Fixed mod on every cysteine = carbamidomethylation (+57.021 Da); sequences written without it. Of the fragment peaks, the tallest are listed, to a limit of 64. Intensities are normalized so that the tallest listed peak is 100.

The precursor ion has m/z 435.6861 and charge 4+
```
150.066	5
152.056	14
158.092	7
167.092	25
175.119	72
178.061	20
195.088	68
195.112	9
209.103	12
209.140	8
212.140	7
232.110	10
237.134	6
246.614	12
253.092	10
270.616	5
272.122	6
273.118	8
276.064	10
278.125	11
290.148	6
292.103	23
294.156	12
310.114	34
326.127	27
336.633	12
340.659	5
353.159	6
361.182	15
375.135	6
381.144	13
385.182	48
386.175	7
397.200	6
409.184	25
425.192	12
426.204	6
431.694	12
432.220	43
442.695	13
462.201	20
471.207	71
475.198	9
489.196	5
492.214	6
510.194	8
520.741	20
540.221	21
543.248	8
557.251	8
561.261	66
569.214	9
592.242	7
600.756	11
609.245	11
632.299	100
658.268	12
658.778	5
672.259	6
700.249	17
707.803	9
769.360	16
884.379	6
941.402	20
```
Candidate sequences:
#1 MGHVN[Deamidated]CVGDHAEAADR | 99%
Mods: deamidation on N5 | Chemical formula: C68H106N24O26S2 | Matched intensity: 79% | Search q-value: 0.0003 | Protein match: N5-carboxyaminoimidazole ribonucleotide synthase (purK, Q1LR34) | Residues: 386-401 | Protein's organism: Cupriavidus metallidurans | Neutral mass: 1738.715 Da | Residues whose order the peaks leave open: M1-H3
Assigned peaks: 158.092: y1-NH3+, 167.092: internal GH-CO, 175.119: y1+, 195.088: internal GH, 209.103: internal HA, 209.140: internal HV-CO, 237.134: internal HV, 253.092: internal DH, 270.616: b5++, 272.122: internal VGD, 273.118: y2-NH3+, 276.064: internal N[Deamidated]C, 290.148: y2+, 294.156: internal GHV, 310.114: internal GDH, 326.127: b3+, 361.182: y3+, 375.135: internal VN[Deamidated]C, 385.182: y7++, 397.200: a4+, 409.184: internal GHVN[Deamidated], 425.192: b4+, 432.220: y4+, 442.695: y8++, 462.201: y9-H2O++, 471.207: y9++, 520.741: y10++, 540.221: b5+, 543.248: y5-H2O+, 561.261: y5+, 592.242: y11-NH3++, 600.756: y11++, 632.299: y6+, 658.268: y12++, 672.259: a6+, 700.249: b6+, 707.803: y13++, 769.360: y7+, 884.379: y8+, 941.402: y9+

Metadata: Sample from Cupriavidus metallidurans CH34. Recorded for this sample: medium: Tris-buffered mineral salt medium with sodium gluconate. The digesting enzyme was trypsin. Recorded with HCD fragmentation (instrument: Orbitrap Exploris 480).